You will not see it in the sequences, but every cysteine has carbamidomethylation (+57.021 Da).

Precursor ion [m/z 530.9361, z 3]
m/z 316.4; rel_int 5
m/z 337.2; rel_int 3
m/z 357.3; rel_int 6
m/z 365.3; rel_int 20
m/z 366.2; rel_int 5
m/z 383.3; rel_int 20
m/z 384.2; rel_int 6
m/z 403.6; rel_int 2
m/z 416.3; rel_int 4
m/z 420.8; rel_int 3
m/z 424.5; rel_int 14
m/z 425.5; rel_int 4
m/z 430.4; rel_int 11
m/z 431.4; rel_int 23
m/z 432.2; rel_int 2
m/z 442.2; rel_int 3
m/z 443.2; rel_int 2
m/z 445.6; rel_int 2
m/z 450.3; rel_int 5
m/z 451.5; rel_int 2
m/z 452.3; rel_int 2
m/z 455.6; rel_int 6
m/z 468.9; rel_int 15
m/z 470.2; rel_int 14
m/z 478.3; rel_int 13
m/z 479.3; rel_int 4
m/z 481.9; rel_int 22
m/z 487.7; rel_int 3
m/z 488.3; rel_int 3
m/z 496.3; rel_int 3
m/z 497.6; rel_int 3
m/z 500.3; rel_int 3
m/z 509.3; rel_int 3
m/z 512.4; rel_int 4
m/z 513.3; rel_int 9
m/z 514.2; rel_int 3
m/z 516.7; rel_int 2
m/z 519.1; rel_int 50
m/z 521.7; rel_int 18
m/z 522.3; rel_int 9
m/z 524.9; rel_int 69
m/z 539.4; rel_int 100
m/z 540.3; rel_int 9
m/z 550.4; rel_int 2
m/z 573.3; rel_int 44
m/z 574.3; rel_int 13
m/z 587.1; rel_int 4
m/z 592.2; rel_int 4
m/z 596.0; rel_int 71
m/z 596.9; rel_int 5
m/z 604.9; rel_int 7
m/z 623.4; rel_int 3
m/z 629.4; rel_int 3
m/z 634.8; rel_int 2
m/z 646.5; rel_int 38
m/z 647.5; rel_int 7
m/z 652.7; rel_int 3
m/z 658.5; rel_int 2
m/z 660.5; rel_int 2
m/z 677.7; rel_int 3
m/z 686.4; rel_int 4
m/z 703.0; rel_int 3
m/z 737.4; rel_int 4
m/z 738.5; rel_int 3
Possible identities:
  EGLTIDDSEKAKER	99%
Modifications: none
Molecular formula: C65H111N19O27
Calculated mass: 1589.7897 Da
Explained intensity: 52%
Bonds covered: 6 of 13
Peak identities:
m/z 316.4; rel_int 5; label unknown
m/z 337.2; rel_int 3; label unknown
m/z 357.3; rel_int 6; label unknown
m/z 365.3; rel_int 20; label unknown
m/z 366.2; rel_int 5; label unknown
m/z 383.3; rel_int 20; label b4-H2O+
m/z 384.2; rel_int 6; label b4-H2O+ isotope
m/z 403.6; rel_int 2; label unknown
m/z 416.3; rel_int 4; label unknown
m/z 420.8; rel_int 3; label unknown
m/z 424.5; rel_int 14; label y7++
m/z 425.5; rel_int 4; label unknown
m/z 430.4; rel_int 11; label unknown
m/z 431.4; rel_int 23; label y11+++
m/z 432.2; rel_int 2; label unknown
m/z 442.2; rel_int 3; label unknown
m/z 443.2; rel_int 2; label unknown
m/z 445.6; rel_int 2; label unknown
m/z 450.3; rel_int 5; label unknown
m/z 451.5; rel_int 2; label unknown
m/z 452.3; rel_int 2; label unknown
m/z 455.6; rel_int 6; label unknown
m/z 468.9; rel_int 15; label y12+++
m/z 470.2; rel_int 14; label unknown
m/z 478.3; rel_int 13; label unknown
m/z 479.3; rel_int 4; label unknown
m/z 481.9; rel_int 22; label y8++
m/z 487.7; rel_int 3; label unknown
m/z 488.3; rel_int 3; label unknown
m/z 496.3; rel_int 3; label unknown
m/z 497.6; rel_int 3; label unknown
m/z 500.3; rel_int 3; label unknown
m/z 509.3; rel_int 3; label unknown
m/z 512.4; rel_int 4; label unknown
m/z 513.3; rel_int 9; label unknown
m/z 514.2; rel_int 3; label unknown
m/z 516.7; rel_int 2; label unknown
m/z 519.1; rel_int 50; label unknown
m/z 521.7; rel_int 18; label unknown
m/z 522.3; rel_int 9; label unknown
m/z 524.9; rel_int 69; label p-H2O+++
m/z 539.4; rel_int 100; label y9++
m/z 540.3; rel_int 9; label unknown
m/z 550.4; rel_int 2; label unknown
m/z 573.3; rel_int 44; label unknown
m/z 574.3; rel_int 13; label unknown
m/z 587.1; rel_int 4; label unknown
m/z 592.2; rel_int 4; label unknown
m/z 596.0; rel_int 71; label y10++
m/z 596.9; rel_int 5; label unknown
m/z 604.9; rel_int 7; label unknown
m/z 623.4; rel_int 3; label unknown
m/z 629.4; rel_int 3; label b6+
m/z 634.8; rel_int 2; label unknown
m/z 646.5; rel_int 38; label y11++
m/z 647.5; rel_int 7; label unknown
m/z 652.7; rel_int 3; label unknown
m/z 658.5; rel_int 2; label unknown
m/z 660.5; rel_int 2; label unknown
m/z 677.7; rel_int 3; label unknown
m/z 686.4; rel_int 4; label unknown
m/z 703.0; rel_int 3; label unknown
m/z 737.4; rel_int 4; label unknown
m/z 738.5; rel_int 3; label unknown

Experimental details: Source organism: Magallana gigas. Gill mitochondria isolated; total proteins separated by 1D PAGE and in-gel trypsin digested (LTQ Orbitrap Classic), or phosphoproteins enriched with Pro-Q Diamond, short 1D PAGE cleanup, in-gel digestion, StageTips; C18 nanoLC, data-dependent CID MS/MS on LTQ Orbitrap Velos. The sample: material: gill mitochondria; extract: phosphoprotein-enriched mitochondrial proteins. Digestion protease: trypsin. Fragments were measured at unit resolution, so match them within 0.5 m/z.